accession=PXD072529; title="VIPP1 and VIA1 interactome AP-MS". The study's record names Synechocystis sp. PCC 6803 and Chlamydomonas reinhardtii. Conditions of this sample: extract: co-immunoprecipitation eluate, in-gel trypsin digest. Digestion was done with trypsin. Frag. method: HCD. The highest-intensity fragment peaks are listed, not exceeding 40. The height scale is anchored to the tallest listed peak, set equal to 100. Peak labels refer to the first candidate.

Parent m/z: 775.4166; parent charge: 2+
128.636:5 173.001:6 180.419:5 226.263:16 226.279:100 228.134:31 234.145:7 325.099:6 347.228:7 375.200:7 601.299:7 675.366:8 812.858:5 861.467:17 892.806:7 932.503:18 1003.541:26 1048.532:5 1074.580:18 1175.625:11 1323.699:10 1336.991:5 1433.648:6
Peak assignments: y2 234.145; y3 347.228; y6 675.366; y8 861.467; y9 932.503; y10 1003.541; y11 1074.580; y12 1175.625; b2 228.134; b3 375.200; b6-NH3 601.299
Call: LNFTAAASVNDVISK (firm)
PTMs: none
Theoretical neutral mass: 1548.8148 Da
Precursor error: +2.5 ppm
Bond coverage: 9 of 14
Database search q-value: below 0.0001
Organism: Chlamydomonas reinhardtii